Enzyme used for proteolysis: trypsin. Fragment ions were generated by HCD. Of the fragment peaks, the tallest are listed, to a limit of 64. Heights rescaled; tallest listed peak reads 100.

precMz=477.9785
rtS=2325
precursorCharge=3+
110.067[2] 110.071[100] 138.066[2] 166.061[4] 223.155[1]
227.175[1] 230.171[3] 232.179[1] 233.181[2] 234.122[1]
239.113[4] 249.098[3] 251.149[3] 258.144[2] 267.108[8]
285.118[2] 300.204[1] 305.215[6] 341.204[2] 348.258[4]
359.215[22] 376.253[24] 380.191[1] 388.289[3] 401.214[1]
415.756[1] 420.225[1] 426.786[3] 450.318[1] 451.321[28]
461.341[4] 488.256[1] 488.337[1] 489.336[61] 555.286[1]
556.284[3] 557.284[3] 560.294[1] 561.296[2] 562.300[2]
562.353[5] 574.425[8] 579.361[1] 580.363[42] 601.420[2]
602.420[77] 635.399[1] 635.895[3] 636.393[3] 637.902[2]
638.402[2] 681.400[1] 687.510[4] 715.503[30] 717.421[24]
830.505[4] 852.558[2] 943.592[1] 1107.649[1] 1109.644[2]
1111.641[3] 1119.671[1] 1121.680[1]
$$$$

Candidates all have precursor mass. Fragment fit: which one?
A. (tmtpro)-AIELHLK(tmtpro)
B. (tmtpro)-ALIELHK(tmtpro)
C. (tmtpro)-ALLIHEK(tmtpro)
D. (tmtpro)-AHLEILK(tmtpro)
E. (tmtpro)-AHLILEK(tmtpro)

Answer: C

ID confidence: confident
Labelled peaks: 110.07 [imm H], 223.16 [IH-28 internal], 227.18 [LL internal], 239.11 [HE-28 internal], 249.10 [HE-18 internal], 251.15 [IH internal], 267.11 [HE internal], 305.22 [cleaved tag], 348.26 [a1], 359.22 [y3^2], 376.25 [b1], 380.19 [IHE internal], 415.76 [y4^2], 426.79 [b5^2], 451.32 [y1], 461.34 [a2], 489.34 [b2], 562.35 [y2-18], 574.43 [a3], 580.36 [y2], 602.42 [b3], 687.51 [a4], 715.50 [b4], 717.42 [y3], 830.51 [y4], 852.56 [b5], 943.59 [y5]